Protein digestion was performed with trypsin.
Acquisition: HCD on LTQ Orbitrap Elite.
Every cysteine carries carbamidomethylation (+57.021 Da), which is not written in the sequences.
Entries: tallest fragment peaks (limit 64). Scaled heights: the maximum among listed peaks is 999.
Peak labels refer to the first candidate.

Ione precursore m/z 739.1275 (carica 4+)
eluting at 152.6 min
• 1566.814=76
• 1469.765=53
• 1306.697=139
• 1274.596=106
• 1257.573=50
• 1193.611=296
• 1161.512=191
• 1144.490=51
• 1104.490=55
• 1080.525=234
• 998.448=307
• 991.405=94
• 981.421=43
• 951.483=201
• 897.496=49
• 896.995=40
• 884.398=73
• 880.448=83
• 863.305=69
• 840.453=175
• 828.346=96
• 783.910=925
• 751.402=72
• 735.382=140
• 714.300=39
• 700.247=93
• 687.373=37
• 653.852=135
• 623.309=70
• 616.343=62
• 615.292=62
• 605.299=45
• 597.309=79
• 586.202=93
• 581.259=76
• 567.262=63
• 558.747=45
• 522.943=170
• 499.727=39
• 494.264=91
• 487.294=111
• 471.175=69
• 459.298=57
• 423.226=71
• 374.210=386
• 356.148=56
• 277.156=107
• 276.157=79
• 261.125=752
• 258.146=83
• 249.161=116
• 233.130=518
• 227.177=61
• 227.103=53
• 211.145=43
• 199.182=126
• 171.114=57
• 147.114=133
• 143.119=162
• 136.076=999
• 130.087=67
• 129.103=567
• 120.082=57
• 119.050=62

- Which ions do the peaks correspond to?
  147.114 y1 +K | 276.157 y2 +E | 423.226 y3 +F | 494.264 y4 +A | 623.309 y5 +E | 751.402 y6 +K | 880.448 y7 +E | 951.483 y8 +A | 1080.525 y9 +E | 1193.611 y10 +L | 597.309 y10(2+) | 1306.697 y11 +I | 653.852 y11(2+) | 1469.765 y12 +Y | 735.382 y12(2+) | 1566.814 y13 +P | 783.910 y13(2+) | 522.943 y13(3+) | 840.453 y14(2+) +I | 896.995 y15(2+) +L | 171.114 b2 +AV | 884.398 b8 | 998.448 b9 +N | 499.727 b9(2+) | 1161.512 b10 +Y | 581.259 b10(2+) | 1274.596 b11 +L | 129.103 y1-H2O | 130.087 y1-NH3 | 258.146 y2-H2O | 605.299 y5-H2O | 981.421 b9-NH3 | 1144.490 b10-NH3 | 1257.573 b11-NH3 | 143.119 a2 | 199.182 int. LI-CO | 211.145 int. IP | 227.103 int. PE | 227.177 int. LI | 233.130 int. PY-CO | 249.161 int. YL-CO | 261.125 int. PY | 277.156 int. YL | 356.148 int. PEE | 374.210 int. IPY | 471.175 int. PEED | 487.294 int. YLIP | 586.202 int. PEEDD | 687.373 int. PYILEA | 700.247 int. PEEDDN | 120.082 immonium F | 136.076 immonium Y | 897.496 y15(2+)+i

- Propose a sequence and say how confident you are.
  AVKPEEDDNYLIPYILEAEKEAFEK, 0.99